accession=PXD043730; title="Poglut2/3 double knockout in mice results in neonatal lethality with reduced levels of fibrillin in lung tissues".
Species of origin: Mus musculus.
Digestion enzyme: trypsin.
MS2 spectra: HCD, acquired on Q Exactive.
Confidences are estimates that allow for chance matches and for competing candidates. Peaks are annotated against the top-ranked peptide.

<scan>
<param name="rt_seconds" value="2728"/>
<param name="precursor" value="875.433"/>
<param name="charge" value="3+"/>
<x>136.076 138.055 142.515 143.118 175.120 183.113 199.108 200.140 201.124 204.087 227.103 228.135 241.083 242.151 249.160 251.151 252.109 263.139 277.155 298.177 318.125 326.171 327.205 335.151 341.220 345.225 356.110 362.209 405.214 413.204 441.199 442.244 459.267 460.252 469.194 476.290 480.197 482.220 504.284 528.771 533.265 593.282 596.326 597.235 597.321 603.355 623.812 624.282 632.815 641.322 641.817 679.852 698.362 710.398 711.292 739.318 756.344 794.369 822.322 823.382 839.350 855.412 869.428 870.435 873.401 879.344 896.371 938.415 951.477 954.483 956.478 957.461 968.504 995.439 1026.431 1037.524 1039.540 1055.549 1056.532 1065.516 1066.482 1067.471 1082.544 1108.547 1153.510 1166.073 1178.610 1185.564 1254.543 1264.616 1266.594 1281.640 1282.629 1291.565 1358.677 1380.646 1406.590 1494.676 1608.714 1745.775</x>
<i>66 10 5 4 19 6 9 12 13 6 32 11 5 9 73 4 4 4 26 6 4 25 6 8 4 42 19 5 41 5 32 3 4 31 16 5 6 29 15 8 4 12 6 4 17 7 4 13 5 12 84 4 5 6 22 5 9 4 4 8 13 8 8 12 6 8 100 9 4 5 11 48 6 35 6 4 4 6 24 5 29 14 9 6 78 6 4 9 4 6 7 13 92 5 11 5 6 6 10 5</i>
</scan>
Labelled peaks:
- y1, 175.120
- y2, 335.151
- y3, 482.220
- y5, 711.292
- y6, 839.350
- y7, 896.371
- y8, 995.439
- y9, 1066.482
- y10, 1153.510
- y11, 1266.594
- y12, 1380.646
- y13, 1494.676
- y14, 1608.714
- y15, 1745.775
- y15 2+, 873.401
- b2, 277.155
- b3, 405.214
- b4, 504.284
- b5, 603.355
- b11, 1358.677
- b11 2+, 679.852
- y2-NH3, 318.125
- y6-NH3, 822.322
- y7-NH3, 879.344
- a2, 249.160
- a4, 476.290
- parent-H2O 3+, 869.428
- internal IS-H2O, 183.113
- internal QV-CO, 200.140
- internal IS, 201.124
- internal QV, 228.135
- internal IQ, 242.151
- internal LH, 251.151
- internal HN, 252.109
- internal VY, 263.139
- internal QVV, 327.205
- internal IQV, 341.220
- internal VVY, 362.209
- internal HNNN, 480.197
- imm. Y, 136.076
Proposed sequence: YIQVVYLHNNNISAVGQNDFC(cam)R
Estimated probability: 99%
Intensity explained: 48%
Protein's organism: Mus musculus
Precursor neutral mass: 2623.277 Da